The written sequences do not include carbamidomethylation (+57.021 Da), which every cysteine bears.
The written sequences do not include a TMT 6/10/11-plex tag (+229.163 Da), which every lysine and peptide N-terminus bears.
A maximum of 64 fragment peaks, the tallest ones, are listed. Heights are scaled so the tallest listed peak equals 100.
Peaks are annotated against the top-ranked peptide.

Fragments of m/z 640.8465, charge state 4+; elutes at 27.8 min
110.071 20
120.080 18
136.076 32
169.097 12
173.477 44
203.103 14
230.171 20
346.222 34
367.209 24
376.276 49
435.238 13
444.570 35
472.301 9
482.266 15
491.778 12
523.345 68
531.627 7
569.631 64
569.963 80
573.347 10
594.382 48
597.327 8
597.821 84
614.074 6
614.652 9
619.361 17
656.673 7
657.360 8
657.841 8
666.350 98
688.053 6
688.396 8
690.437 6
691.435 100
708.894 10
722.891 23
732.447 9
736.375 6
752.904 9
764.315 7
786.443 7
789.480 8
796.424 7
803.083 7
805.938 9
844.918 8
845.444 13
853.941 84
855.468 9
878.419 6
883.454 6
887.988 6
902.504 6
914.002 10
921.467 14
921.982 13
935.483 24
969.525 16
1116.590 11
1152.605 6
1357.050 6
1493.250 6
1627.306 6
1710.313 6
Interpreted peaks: Imm-H (110.07), Imm-F (120.08), Imm-Y (136.08), internal-PA (169.10), intact tag (230.17), y4(2+) (346.22), y1 (376.28), b10(3+) (444.57), b11(3+) (482.27), b7(2+) (491.78), y2 (523.35), b13(3+) (569.63), y12(3+) (569.96), y3 (594.38), b9(2+) (597.82), b10-NH3(2+) (657.84), b10(2+) (666.35), y4 (691.44), b11(2+) (722.89), b12(2+) (796.42), b13(2+) (853.94), b14(2+) (935.48), y6 (969.53), y7 (1116.59)
Sequences that fit:
1. GPLAEREPDHIFDYPAFK, 99%
Calculated monoisotopic mass: 2559.3528 Da; Bond coverage: 11 of 17; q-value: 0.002; Species: Chlamydomonas reinhardtii; Precursor neutral mass: 2559.357 Da; Stretches of unproven order: G1-R6, P8-D9

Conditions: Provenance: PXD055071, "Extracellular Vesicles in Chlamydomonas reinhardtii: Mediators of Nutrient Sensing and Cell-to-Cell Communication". Species sampled: Chlamydomonas reinhardtii. Conditions of this sample: material: extracellular vesicles from culture medium. Cleaved with trypsin. Setup: Orbitrap Fusion, HCD.